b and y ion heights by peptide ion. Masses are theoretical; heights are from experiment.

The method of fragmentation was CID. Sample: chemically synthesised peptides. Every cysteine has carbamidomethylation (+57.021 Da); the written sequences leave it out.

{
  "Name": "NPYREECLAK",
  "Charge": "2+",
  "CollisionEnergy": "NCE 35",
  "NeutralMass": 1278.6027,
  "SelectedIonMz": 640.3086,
  "mz_array": [218.150, 331.234, 375.166, 395.180, 453.229, 475.195, 491.265, 531.267, 534.761, 567.256, 583.287, 620.307, 660.310, 749.350, 789.353, 905.451, 949.383, 1062.467, 1068.514, 1133.504],
  "intensity_array": [18, 8, 4, 4, 2, 33, 37, 25, 22, 14, 65, 18, 16, 14, 51, 14, 31, 59, 6, 100],
  "assignment": ["y2", "y3", "b3", "b6++", "y7++", "b7++", "y4", "b4", "y8++", "b9++", "y9++", "y5", "b5", "y6", "b6", "y7", "b7", "b8", "y8", "b9"]
}

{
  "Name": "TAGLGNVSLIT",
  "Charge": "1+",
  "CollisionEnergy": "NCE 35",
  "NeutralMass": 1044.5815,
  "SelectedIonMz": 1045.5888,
  "mz_array": [514.262, 613.330, 700.362, 813.446, 873.504, 926.531],
  "intensity_array": [2, 10, 5, 34, 12, 100],
  "assignment": ["b6", "b7", "b8", "b9", "y9", "b10"]
}

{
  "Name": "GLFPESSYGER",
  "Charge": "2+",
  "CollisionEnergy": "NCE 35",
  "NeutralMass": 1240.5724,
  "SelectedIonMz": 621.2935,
  "mz_array": [318.181, 361.183, 462.707, 524.246, 536.241, 544.277, 611.278, 631.309, 698.310, 718.341, 827.353, 881.404, 924.406, 1071.474],
  "intensity_array": [14, 2, 100, 3, 84, 2, 3, 1, 7, 2, 3, 1, 88, 3],
  "assignment": ["b3", "y3", "y8++", "y4", "y9++", "b5", "y5", "b6", "y6", "b7", "y7", "b8", "y8", "y9"]
}

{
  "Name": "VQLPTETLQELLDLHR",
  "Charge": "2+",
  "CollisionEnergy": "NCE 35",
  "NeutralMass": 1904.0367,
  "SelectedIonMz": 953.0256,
  "mz_array": [312.178, 341.218, 425.262, 438.271, 539.319, 540.289, 653.373, 668.361, 683.870, 734.394, 766.457, 769.409, 782.920, 839.462, 865.970, 882.493, 895.500, 903.491, 1010.552, 1023.558, 1136.642, 1139.594, 1237.690, 1252.678, 1365.762, 1366.733, 1467.780, 1480.789, 1564.833, 1593.873, 1677.917, 1730.932],
  "intensity_array": [6, 3, 16, 3, 1, 26, 20, 4, 3, 2, 14, 3, 100, 47, 2, 5, 17, 4, 4, 21, 14, 5, 16, 6, 7, 10, 5, 6, 39, 4, 4, 5],
  "assignment": ["y2", "b3", "y3", "b4", "b5", "y4", "y5", "b6", "y11++", "y12++", "y6", "b7", "y13++", "y14++", "b15++", "b8", "y7", "y15++", "b9", "y8", "y9", "b10", "y10", "b11", "b12", "y11", "y12", "b13", "y13", "b14", "y14", "b15"]
}

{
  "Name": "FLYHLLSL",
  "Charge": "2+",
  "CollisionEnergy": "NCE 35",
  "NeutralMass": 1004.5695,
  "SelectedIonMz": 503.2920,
  "mz_array": [219.134, 261.160, 332.218, 373.216, 394.229, 424.223, 429.758, 437.745, 445.302, 561.282, 582.361, 674.366, 745.424, 787.450, 874.482],
  "intensity_array": [60, 20, 3, 3, 9, 17, 3, 23, 6, 5, 2, 7, 60, 100, 38],
  "assignment": ["y2", "b2", "y3", "y6++", "b6++", "b3", "y7++", "b7++", "y4", "b4", "y5", "b5", "y6", "b6", "b7"]
}

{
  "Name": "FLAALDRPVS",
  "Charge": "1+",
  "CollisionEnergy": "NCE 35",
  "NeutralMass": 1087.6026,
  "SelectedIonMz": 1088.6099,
  "mz_array": [332.197, 403.234, 458.272, 516.318, 573.299, 631.345, 686.383, 757.420, 787.446, 828.457, 884.499, 941.541, 983.567],
  "intensity_array": [4, 7, 68, 8, 3, 6, 3, 6, 100, 8, 5, 4, 82],
  "assignment": ["b3", "b4", "y4", "b5", "y5", "b6", "y6", "y7", "b7", "y8", "b8", "y9", "b9"]
}

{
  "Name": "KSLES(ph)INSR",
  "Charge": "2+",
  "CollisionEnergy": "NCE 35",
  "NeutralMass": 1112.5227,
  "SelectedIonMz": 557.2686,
  "mz_array": [175.119, 216.134, 229.634, 245.143, 262.151, 313.133, 329.218, 369.675, 376.194, 393.163, 426.697, 449.705, 458.261, 470.213, 489.278, 493.221, 625.259, 656.276, 738.343, 785.319, 852.386, 898.403, 939.418, 985.435],
  "intensity_array": [19, 23, 2, 9, 26, 8, 13, 4, 76, 3, 7, 6, 43, 14, 100, 26, 3, 66, 18, 16, 20, 40, 7, 93],
  "assignment": ["y1", "b2", "b4++", "y4++", "y2", "b5++", "b3", "b6++", "y3", "y6++", "b7++", "y7++", "b4", "b8++", "y4", "y8++", "b5", "y5", "b6", "y6", "b7", "y7", "b8", "y8"]
}

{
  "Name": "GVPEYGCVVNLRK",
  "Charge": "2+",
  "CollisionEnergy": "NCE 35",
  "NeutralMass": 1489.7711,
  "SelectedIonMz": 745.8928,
  "mz_array": [530.341, 546.256, 554.800, 603.277, 629.409, 667.848, 728.478, 888.508, 945.530, 961.445, 1108.593, 1334.688],
  "intensity_array": [3, 1, 6, 2, 2, 100, 4, 1, 5, 1, 3, 2],
  "assignment": ["y4", "b5", "y9++", "b6", "y5", "y11++", "y6", "y7", "y8", "b9", "y9", "y11"]
}